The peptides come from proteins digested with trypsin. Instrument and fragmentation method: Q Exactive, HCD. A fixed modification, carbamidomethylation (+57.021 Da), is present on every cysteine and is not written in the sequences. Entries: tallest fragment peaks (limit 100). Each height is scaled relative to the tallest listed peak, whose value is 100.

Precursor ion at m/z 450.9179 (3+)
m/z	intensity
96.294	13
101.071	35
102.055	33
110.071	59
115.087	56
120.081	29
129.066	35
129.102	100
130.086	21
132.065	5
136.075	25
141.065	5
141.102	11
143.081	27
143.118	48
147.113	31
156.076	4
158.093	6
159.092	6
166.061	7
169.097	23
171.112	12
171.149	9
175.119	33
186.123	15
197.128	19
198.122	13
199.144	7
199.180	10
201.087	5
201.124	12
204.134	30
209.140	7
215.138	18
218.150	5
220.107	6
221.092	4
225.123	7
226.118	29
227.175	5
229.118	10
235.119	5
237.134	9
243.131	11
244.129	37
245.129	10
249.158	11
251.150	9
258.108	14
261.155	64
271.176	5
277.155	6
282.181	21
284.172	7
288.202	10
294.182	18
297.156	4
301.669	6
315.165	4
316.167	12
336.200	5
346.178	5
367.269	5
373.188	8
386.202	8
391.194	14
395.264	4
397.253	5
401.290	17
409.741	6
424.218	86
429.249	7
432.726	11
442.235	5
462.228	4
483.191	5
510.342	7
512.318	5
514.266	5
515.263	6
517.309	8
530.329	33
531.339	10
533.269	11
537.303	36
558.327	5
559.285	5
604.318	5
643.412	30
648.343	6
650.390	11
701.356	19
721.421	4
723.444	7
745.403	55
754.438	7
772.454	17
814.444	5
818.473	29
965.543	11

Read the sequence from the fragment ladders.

For precursor m/z 450.9179 and charge 3+: neutral mass 1349.732 Da.

Take water plus a proton (19.018) as the start and read the y series from the C-terminus:
y1 147.113: +128.095 = K
y2 204.134: +57.021 = G
y3 261.155: +57.021 = G
y4 424.218: +163.063 = Y
y5 537.303: +113.085 = L/I
y6 650.390: +113.087 = L/I
y7 721.421: +71.031 = A
y8 818.473: +97.052 = P
y9 965.543: +147.070 = F
MH+ minus the last y ion: 385.20 = an unassigned stretch

b series, N-terminal end first, starting from the mass of a proton (1.007):
b2 143.081: +142.074 = a mass that would fit A + A
b3 258.108: +115.027 = a mass that would fit D
b4 386.202: +128.094 = K
b5 533.269: +147.067 = F
b7 701.356: +168.087 = a mass that would fit A + P
b8 814.444: +113.088 = L/I

Reading, N- to C-terminus: [142.074 Da][115.027 Da]KFPALLYGGK (unresolved stretches are given as masses). I and L are not distinguished.

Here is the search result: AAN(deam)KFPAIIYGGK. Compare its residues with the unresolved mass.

AA accounts for the 142.074 gap (calc. 142.074).
N(deam) accounts for the 115.027 gap (calc. 115.027).
Peptide mass: 1349.734 Da (calculated).

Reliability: 0.99
Ions assigned:
m/z 115.087: a2
m/z 120.081: imm(F)
m/z 129.102: y1-H2O
m/z 130.086: y1-NH3
m/z 136.075: imm(Y)
m/z 143.081: b2
m/z 147.113: y1
m/z 186.123: y2-H2O
m/z 204.134: y2
m/z 244.129: y3-NH3
m/z 258.108: b3
m/z 261.155: y3
m/z 282.181: int PAI
m/z 315.165: int AN(deam)K
m/z 316.167: int FPA
m/z 386.202: b4
m/z 391.194: int N(deam)KF
m/z 395.264: int PAII
m/z 409.741: y8++
m/z 424.218: y4
m/z 429.249: int FPAI
m/z 515.263: b5-H2O
m/z 533.269: b5
m/z 537.303: y5
m/z 558.327: int PAIIY
m/z 650.390: y6
m/z 701.356: b7
m/z 721.421: y7
m/z 814.444: b8
m/z 818.473: y8
m/z 965.543: y9